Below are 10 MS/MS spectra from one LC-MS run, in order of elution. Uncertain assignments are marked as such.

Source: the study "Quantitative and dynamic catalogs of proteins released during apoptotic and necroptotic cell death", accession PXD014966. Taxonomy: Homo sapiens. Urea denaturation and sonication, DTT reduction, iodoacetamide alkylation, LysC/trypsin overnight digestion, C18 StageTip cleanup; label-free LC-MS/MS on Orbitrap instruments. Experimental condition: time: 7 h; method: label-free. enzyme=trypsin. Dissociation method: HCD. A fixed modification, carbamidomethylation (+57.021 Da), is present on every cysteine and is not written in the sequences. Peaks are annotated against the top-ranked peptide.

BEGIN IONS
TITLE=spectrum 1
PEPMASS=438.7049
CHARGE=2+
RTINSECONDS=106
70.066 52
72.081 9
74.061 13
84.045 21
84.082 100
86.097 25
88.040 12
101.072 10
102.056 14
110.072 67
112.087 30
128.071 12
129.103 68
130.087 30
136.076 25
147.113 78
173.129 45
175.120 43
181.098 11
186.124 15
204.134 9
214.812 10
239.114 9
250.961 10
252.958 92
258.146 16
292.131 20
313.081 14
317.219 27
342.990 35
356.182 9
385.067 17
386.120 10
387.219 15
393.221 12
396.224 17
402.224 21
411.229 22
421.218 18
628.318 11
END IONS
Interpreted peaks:
| m/z | ion |
|---|---|
| 175.12 | y1 |
| 628.32 | y6 |
| 356.18 | y7-H2O++ |
| 74.06 | immonium T |
| 110.07 | immonium H |
| 112.09 | immonium R-NH3 |
Top hit: M(ox)TGTGTHR
Probability correct: 90%
Could also be: none
PTMs: oxidation on M1
Error: +3.8 ppm
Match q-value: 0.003
Source protein: Probable RNA-binding protein 19 (RBM19, Q9Y4C8)
Protein's organism: Homo sapiens

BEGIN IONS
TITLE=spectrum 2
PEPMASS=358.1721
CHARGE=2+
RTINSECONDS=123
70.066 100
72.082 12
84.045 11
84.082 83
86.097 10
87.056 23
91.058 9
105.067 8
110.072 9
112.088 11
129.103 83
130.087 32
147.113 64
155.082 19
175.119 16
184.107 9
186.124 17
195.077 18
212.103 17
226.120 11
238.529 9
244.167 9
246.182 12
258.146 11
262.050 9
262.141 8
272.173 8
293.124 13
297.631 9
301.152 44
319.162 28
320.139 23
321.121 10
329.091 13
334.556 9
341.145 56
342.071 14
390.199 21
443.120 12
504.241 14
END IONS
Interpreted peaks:
| m/z | ion |
|---|---|
| 147.11 | y1 |
| 262.14 | y2 |
| 319.16 | y3 |
| 390.20 | y4 |
| 504.24 | y5 |
| 301.15 | y6++ |
| 212.10 | b2 |
| 129.10 | y1-H2O |
| 130.09 | y1-NH3 |
| 195.08 | b2-NH3 |
| 87.06 | a1 |
| 184.11 | a2 |
| 70.07 | immonium P |
| 84.08 | immonium K-NH3 |
Top hit: NPNAGDK
Probability correct: 99%
Could also be: none
PTMs: none
Error: -0.0 ppm
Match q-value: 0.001
Source protein: DnaJ homolog subfamily A member 2 (DNAJA2, O60884)
Protein's organism: Homo sapiens

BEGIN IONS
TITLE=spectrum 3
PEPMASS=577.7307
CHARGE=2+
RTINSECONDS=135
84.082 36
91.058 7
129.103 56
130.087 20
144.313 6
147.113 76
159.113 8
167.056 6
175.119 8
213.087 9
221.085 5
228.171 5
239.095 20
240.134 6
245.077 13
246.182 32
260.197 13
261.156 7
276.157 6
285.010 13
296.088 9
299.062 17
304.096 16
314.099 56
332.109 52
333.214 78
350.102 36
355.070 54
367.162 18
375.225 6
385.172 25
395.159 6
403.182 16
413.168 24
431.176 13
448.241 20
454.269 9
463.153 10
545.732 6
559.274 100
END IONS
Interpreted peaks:
| m/z | ion |
|---|---|
| 147.11 | y1 |
| 129.10 | y1-H2O |
| 130.09 | y1-NH3 |
| 240.13 | b2-H2O |
| 545.73 | parent-CH4SO++ |
| 84.08 | immonium K-NH3 |
Top hit: KEEEDDDM(ox)K
Probability correct: 60%
Could also be: none

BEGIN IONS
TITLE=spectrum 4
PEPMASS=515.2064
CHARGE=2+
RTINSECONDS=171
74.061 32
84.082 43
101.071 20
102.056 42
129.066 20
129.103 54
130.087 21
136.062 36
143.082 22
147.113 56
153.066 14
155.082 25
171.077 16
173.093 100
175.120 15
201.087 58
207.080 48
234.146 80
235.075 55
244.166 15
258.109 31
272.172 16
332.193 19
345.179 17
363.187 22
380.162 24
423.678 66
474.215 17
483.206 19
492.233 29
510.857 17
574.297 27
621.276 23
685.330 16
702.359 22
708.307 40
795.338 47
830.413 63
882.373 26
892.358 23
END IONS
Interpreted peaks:
| m/z | ion |
|---|---|
| 147.11 | y1 |
| 234.15 | y2 |
| 363.19 | y3 |
| 492.23 | y4 |
| 621.28 | y5 |
| 708.31 | y6 |
| 795.34 | y7 |
| 882.37 | y8 |
| 235.08 | b2 |
| 129.10 | y1-H2O |
| 130.09 | y1-NH3 |
| 345.18 | y3-H2O |
| 171.08 | b2-CH4SO |
| 207.08 | a2 |
| 483.21 | parent-CH4SO++ |
| 84.08 | immonium K-NH3 |
| 102.06 | immonium E |
Top hit: M(ox)SSSEEESK
Probability correct: 99%
Could also be: none
PTMs: oxidation on M1
Error: +1.4 ppm
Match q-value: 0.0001
Source protein: Tyrosine--tRNA ligase, cytoplasmic (YARS1, P54577)
Protein's organism: Homo sapiens
Probable co-eluting peptide: AEGAQNQGQK (2+, m/z 515.75): b2 201.09, b3 258.11, y3 332.19, y5 574.30, y6 702.36, y8 830.41

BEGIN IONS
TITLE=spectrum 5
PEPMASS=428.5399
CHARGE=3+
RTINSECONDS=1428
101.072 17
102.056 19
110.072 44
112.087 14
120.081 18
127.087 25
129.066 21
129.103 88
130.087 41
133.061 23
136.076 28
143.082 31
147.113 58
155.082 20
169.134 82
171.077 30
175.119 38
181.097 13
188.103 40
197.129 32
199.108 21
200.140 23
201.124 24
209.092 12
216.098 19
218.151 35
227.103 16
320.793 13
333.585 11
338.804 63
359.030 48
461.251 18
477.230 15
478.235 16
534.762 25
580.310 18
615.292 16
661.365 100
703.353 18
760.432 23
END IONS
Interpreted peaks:
| m/z | ion |
|---|---|
| 147.11 | y1 |
| 218.15 | y2 |
| 478.24 | y4 |
| 615.29 | y5 |
| 534.76 | y9++ |
| 216.10 | b2 |
| 129.10 | y1-H2O |
| 130.09 | y1-NH3 |
| 200.14 | y2-H2O |
| 201.12 | y2-NH3 |
| 477.23 | y8-H2O++ |
| 188.10 | a2 |
| 102.06 | immonium E |
| 110.07 | immonium H |
Top hit: NTPENLHEMAK
Probability correct: 99%
Could also be: none
PTMs: none
Error: +0.2 ppm
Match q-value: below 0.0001
Source protein: Endoribonuclease LACTB2 (LACTB2, Q53H82)
Protein's organism: Homo sapiens

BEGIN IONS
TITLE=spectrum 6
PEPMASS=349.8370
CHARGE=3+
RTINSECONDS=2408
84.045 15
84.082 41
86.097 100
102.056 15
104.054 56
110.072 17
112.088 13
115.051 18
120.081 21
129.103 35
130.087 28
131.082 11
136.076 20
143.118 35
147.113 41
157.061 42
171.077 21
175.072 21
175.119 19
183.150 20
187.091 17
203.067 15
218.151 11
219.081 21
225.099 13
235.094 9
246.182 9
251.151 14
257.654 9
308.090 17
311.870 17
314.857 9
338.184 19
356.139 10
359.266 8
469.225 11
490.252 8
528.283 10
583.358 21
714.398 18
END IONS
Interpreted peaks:
| m/z | ion |
|---|---|
| 147.11 | y1 |
| 246.18 | y2 |
| 359.27 | y3 |
| 583.36 | y5 |
| 714.40 | y6 |
| 203.07 | b2 |
| 129.10 | y1-H2O |
| 130.09 | y1-NH3 |
| 175.07 | a2 |
| 338.18 | int SHL |
| 356.14 | int MSH |
| 469.23 | int MSHL |
| 84.08 | immonium K-NH3 |
| 86.10 | immonium L/I |
| 104.05 | immonium M |
| 110.07 | immonium H |
Top hit: SDMMSHLVK
Probability correct: 99%
Could also be: none
PTMs: none
Error: +0.3 ppm
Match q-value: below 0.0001
Source protein: DNA replication licensing factor MCM5 (MCM5, P33992)
Protein's organism: Homo sapiens

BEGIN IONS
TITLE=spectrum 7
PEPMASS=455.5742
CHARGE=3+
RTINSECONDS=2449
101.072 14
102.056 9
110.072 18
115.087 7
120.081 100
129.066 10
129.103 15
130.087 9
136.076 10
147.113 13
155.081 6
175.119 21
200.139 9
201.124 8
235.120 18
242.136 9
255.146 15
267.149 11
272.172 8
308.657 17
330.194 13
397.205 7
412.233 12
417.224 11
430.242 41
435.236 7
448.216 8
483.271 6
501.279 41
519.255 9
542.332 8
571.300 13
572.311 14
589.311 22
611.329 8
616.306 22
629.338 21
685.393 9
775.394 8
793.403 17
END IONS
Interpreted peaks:
| m/z | ion |
|---|---|
| 175.12 | y1 |
| 272.17 | y2 |
| 430.24 | y4 |
| 501.28 | y5 |
| 572.31 | y6 |
| 629.34 | y7 |
| 235.12 | b2 |
| 435.24 | b4 |
| 589.31 | b6 |
| 793.40 | b8 |
| 397.21 | b8++ |
| 255.15 | y2-NH3 |
| 412.23 | y4-H2O |
| 483.27 | y5-H2O |
| 242.14 | y5-H2O++ |
| 611.33 | y7-H2O |
| 330.19 | b3-H2O |
| 571.30 | b6-H2O |
| 775.39 | b8-H2O |
| 101.07 | int GA-CO |
| 129.07 | int GA |
| 155.08 | int PG |
| 201.12 | int LS |
| 110.07 | immonium H |
| 120.08 | immonium F |
Top hit: HPLSPGFGAAGTPR
Probability correct: 99%
Could also be: none
PTMs: none
Error: +0.8 ppm
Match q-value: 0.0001
Source protein: PML-RARA-regulated adapter molecule 1 (PRAM1, Q96QH2)
Protein's organism: Homo sapiens

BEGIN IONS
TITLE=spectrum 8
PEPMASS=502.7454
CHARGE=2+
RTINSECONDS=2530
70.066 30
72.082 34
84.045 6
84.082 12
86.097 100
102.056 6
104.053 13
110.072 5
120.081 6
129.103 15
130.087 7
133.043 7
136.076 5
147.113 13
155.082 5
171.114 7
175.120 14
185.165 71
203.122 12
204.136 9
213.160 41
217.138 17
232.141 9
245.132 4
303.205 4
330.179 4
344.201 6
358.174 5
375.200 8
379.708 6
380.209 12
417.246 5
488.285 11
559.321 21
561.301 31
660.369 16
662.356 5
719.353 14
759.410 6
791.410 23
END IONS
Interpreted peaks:
| m/z | ion |
|---|---|
| 175.12 | y1 |
| 375.20 | y3 |
| 488.29 | y4 |
| 559.32 | y5 |
| 719.35 | y6 |
| 358.17 | y3-NH3 |
| 84.05 | immonium E-H2O |
| 86.10 | immonium L/I |
| 102.06 | immonium E |
| 133.04 | immonium C(cam) |
Top hit: GDLCALAER
Probability correct: 99%
Could also be: none
PTMs: only the fixed ones
Error: +0.6 ppm
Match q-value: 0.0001
Source protein: Biogenesis of lysosome-related organelles complex 1 subunit 3 (BLOC1S3, Q6QNY0)
Protein's organism: Homo sapiens
Probable co-eluting peptide: VIMVGSGGVGK (2+, m/z 502.29): y1 147.11, y2 204.14, b2 213.16, y3 303.21, b3 344.20, y5 417.25, y7 561.30, y8 660.37, y9 791.41

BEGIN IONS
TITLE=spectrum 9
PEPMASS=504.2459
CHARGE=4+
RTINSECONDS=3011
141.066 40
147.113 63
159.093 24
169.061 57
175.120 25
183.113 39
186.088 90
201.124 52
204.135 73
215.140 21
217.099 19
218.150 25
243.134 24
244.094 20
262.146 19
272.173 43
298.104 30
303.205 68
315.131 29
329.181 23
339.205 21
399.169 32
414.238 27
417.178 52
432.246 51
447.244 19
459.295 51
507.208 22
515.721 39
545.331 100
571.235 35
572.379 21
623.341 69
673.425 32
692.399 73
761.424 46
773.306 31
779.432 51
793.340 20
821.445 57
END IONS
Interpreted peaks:
| m/z | ion |
|---|---|
| 147.11 | y1 |
| 218.15 | y2 |
| 459.30 | y4 |
| 572.38 | y5 |
| 673.43 | y6 |
| 507.21 | b9++ |
| 571.24 | b10++ |
| 201.12 | y2-NH3 |
| 329.18 | y3-NH3 |
| 159.09 | immonium W |
Top hit: WYHGHMSGGQAETLLQAK
Probability correct: 90%
Could also be: none
PTMs: none
Error: +0.9 ppm
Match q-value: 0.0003
Source protein: Tyrosine-protein phosphatase non-receptor type 6 (PTPN6, P29350)
Protein's organism: Homo sapiens
Probable co-eluting peptide: ANEFLEVGK (2+, m/z 503.76): b2 186.09, y2 204.14, y3 303.21, b3 315.13, y4 432.25, y5 545.33, y6 692.40, y7 821.45

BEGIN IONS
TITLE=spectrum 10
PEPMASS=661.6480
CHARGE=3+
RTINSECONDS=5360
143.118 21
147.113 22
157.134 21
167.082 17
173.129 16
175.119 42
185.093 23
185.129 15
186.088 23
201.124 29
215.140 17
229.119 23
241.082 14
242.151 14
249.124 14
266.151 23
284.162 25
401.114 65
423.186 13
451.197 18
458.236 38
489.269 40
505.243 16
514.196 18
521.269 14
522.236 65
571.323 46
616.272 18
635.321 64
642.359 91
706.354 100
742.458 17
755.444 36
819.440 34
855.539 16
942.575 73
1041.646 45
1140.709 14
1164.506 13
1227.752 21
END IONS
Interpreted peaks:
| m/z | ion |
|---|---|
| 175.12 | y1 |
| 451.20 | y3 |
| 522.24 | y4 |
| 635.32 | y5 |
| 706.35 | y6 |
| 819.44 | y7 |
| 1164.51 | b10 |
| 458.24 | y4-CH4SO |
| 571.32 | y5-CH4SO |
| 642.36 | y6-CH4SO |
| 755.44 | y7-CH4SO |
| 241.08 | b2-H2O |
| 401.11 | b3-H2O |
| 514.20 | b4-H2O |
Top hit: EECLQFTANALALAM(ox)ER
Probability correct: 90%
Could also be: none
PTMs: oxidation on M15
Error: -0.8 ppm
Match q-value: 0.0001
Source protein: Proteasome subunit beta type-6 (PSMB6, P28072)
Protein's organism: Homo sapiens